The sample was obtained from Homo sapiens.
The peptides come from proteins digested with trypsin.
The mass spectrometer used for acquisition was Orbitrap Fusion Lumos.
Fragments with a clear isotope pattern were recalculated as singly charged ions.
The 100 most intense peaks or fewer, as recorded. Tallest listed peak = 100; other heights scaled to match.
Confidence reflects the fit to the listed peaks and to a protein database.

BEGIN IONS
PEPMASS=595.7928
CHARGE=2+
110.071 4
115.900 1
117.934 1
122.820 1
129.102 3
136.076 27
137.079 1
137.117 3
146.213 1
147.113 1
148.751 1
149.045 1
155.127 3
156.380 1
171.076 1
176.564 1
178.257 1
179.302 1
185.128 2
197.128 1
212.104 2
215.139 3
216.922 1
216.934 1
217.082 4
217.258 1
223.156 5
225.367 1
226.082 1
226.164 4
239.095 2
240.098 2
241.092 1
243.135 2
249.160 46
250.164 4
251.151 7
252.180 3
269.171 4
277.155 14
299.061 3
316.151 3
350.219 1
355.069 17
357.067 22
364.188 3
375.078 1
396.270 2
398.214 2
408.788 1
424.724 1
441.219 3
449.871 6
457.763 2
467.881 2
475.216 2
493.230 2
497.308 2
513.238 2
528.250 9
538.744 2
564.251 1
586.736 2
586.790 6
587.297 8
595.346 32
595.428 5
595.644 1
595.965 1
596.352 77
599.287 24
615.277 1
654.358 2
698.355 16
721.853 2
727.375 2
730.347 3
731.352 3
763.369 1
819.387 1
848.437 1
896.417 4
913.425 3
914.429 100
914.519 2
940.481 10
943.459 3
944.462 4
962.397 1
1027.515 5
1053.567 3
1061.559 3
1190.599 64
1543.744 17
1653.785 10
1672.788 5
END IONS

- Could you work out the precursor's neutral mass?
  1189.571 Da, i.e. (m/z − 1.00728) × 2.

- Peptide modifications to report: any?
  Yes. On the peptide: a heavy SILAC label on K11.

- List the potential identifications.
  YLSEVASGDNK[Label:13C(6)15N(2)] (99%)

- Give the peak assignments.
  155.127 y1 +K[Label:13C(6)15N(2)] | 269.171 y2 +N | 441.219 y4 +GD | 528.250 y5 +S | 599.287 y6 +A | 698.355 y7 +V | 914.429 y9 +SE | 1027.515 y10 +L | 277.155 b2 +YL | 364.188 b3 +S | 493.230 b4 +E | 137.117 y1-18 | 896.417 y9-18 | 475.216 b4-18 | 249.160 a2 | 586.790 precursor-18^2 | 217.082 SE internal | 316.151 SEV internal | 136.076 Y immonium | 137.079 Y immonium+i | 250.164 a2+i